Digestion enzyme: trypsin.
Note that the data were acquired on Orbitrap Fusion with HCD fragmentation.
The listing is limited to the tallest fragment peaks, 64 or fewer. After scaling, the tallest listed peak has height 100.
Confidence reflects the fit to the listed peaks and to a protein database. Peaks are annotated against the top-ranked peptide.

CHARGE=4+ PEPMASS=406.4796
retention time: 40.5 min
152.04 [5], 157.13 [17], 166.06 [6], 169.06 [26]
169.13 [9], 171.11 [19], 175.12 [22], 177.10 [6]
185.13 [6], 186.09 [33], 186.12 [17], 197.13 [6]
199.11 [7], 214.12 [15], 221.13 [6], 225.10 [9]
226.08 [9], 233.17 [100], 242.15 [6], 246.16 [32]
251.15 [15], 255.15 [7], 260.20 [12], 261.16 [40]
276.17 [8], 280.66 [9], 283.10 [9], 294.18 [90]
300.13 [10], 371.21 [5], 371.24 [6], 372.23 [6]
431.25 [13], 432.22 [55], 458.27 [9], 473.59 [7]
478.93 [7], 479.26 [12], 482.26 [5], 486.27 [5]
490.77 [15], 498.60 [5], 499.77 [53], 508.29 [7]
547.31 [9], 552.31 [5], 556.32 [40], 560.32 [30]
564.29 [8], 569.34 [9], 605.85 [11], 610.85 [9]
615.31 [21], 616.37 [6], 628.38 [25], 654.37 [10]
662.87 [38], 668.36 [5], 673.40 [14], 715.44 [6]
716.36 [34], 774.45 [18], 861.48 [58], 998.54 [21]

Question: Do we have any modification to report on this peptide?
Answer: Modifications to report: none.

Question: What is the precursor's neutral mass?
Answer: 1621.889 Da, obtained as 4 × (m/z − 1.00728).

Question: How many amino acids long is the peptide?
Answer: Peptide length = 15 residues.

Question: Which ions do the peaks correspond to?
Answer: 175.12: y1 +R; 246.16: y2 +A; 432.22: y4 +GE; 560.32: y5 +K; 280.66: y5(2+); 673.40: y6 +L; 774.45: y7 +T; 861.48: y8 +S; 431.25: y8(2+); 998.54: y9 +H; 499.77: y9(2+); 556.32: y10(2+) +L; 371.21: y10(3+); 605.85: y11(2+) +V; 662.87: y12(2+) +N; 171.11: b2 +LG; 490.77: y9-18(2+); 547.31: y10-18(2+); 654.37: y12-17(2+); 186.09: int. GQ; 186.12: int. KG; 214.12: int. NV; 225.10: int. HS; 251.15: int. LH; 300.13: int. GQN

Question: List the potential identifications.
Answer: LGQNVLHSTLKGEAR
Assignment confidence: very high, 99%

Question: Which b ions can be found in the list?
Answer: b2.

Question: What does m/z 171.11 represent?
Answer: The peak at m/z 171.11 comes from b2, that is, the first 2 residues (LG), charge 1+.